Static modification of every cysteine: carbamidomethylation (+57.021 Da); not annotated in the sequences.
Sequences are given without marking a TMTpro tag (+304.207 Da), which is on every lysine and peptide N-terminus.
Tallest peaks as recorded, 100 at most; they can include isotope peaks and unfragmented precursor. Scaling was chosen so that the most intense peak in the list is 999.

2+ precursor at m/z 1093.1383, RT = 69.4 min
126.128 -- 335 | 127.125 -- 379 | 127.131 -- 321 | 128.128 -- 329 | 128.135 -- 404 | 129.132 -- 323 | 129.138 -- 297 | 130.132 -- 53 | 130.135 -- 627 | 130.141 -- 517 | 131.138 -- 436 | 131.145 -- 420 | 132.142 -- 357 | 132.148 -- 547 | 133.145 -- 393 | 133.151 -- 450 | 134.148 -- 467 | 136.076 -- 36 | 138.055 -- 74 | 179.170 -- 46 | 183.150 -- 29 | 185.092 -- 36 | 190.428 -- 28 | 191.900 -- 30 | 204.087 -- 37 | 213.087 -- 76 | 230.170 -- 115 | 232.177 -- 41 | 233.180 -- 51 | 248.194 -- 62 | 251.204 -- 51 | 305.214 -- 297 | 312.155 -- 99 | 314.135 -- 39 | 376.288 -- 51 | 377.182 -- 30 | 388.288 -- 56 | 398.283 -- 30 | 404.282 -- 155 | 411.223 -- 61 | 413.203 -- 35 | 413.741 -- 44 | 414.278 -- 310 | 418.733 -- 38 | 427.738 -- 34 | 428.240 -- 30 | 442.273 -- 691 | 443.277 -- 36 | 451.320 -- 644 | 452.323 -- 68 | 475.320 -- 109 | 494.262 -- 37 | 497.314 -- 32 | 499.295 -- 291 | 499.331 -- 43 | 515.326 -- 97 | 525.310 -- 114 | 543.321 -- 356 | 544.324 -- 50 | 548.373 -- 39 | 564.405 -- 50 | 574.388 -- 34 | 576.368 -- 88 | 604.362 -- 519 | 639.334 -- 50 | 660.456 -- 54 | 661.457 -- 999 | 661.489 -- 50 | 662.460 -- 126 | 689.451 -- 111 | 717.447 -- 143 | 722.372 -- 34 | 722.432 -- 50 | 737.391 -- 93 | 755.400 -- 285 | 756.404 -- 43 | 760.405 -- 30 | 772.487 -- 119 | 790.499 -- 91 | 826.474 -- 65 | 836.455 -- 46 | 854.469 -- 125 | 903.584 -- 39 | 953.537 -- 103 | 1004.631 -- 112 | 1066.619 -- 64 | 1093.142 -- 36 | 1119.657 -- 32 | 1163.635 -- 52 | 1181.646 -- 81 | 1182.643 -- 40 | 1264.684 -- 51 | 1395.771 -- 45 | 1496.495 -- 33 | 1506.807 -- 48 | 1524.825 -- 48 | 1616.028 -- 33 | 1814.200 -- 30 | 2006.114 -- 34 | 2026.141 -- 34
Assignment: HTPDVVLDTLEPLK 99%
Modified residues: only the fixed ones
Formula: C87[13C]14H167N19[15N]4O29
Theoretical neutral mass: 2184.2651 Da
Error: -1.4 ppm
Matched intensity: 81%
Cleavages seen: 12 of 13
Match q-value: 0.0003
Neutral mass: 2184.262 Da
Order not shown by the fragments: P3-D4
Explained peaks: 451.320: y1 +K; 564.405: y2 +L; 661.457: y3 +P; 790.499: y4 +E; 903.584: y5 +L; 1004.631: y6 +T; 1119.657: y7 +D; 442.273: b1 +H; 543.321: b2 +T; 755.400: b4 +PD; 854.469: b5 +V; 953.537: b6 +V; 1066.619: b7 +L; 1181.646: b8 +D; 1395.771: b10 +TL; 1524.825: b11 +E; 772.487: y4-H2O; 525.310: b2-H2O; 737.391: b4-H2O; 836.455: b5-H2O; 1163.635: b8-H2O; 1264.684: b9-H2O; 1506.807: b11-H2O; 414.278: a1; 515.326: a2; 826.474: a5; 1093.142: prec 2+; 185.092: internal PD-CO; 213.087: internal PD; 312.155: internal PDV; 314.135: internal TPD; 411.223: internal PDVV; 413.203: internal TPDV; 639.334: internal PDVVLD; 305.214: cleaved tag; 126.128: reporter; 127.125: reporter; 127.131: reporter; 128.128: reporter; 128.135: reporter; 129.132: reporter; 129.138: reporter; 130.132: reporter; 130.135: reporter; 130.141: reporter; 131.138: reporter; 131.145: reporter; 132.142: reporter; 132.148: reporter; 133.145: reporter; 133.151: reporter; 134.148: reporter; 443.277: b1 isotope; 452.323: y1 isotope; 544.324: b2 isotope; 662.460: y3 isotope; 756.404: b4 isotope; 1182.643: b8 isotope

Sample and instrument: The sample was sourced from Rattus norvegicus. Digestion was done with trypsin. Which instrument and fragmentation? Orbitrap Fusion and HCD.